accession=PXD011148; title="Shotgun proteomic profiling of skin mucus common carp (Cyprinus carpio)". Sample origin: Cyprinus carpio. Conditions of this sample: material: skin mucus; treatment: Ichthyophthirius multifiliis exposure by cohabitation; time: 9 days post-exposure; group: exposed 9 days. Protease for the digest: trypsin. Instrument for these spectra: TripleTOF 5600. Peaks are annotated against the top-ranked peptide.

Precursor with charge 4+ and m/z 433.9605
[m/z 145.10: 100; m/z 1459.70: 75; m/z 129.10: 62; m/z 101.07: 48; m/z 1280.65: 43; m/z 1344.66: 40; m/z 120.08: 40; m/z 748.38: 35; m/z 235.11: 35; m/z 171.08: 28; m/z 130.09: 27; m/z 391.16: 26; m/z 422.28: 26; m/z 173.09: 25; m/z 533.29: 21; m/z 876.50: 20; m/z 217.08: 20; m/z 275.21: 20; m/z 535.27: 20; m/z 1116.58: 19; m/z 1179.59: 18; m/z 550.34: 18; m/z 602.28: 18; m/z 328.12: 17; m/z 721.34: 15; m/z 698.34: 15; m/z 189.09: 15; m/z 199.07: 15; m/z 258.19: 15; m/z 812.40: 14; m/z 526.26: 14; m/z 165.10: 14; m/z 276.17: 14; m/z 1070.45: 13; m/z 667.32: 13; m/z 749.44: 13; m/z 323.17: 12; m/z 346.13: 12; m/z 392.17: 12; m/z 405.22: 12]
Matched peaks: y2 = 275.21, y3 = 422.28, y4 = 550.34, y6 = 812.40, y8++ = 535.27, y10 = 1344.66, y11 = 1459.70, y1-H2O = 129.10, y7-CH4SO = 876.50, y8-H2O++ = 526.26, y9-H2O = 1179.59, y11-H2O++ = 721.34, a2 = 145.10, int. DFQ = 391.16, imm Q = 101.07, imm F = 120.08
Candidate peptides:
1. TATDFQEKM(+15.99)DQFKK - 0.99
Modifications: oxidation on M9 | Calculated mass: 1731.8138 Da | Explained intensity: 55% | Neutral mass: 1731.813 Da | Order not shown by the fragments: T1-T3, F5-Q6, E7-K8, M9-D10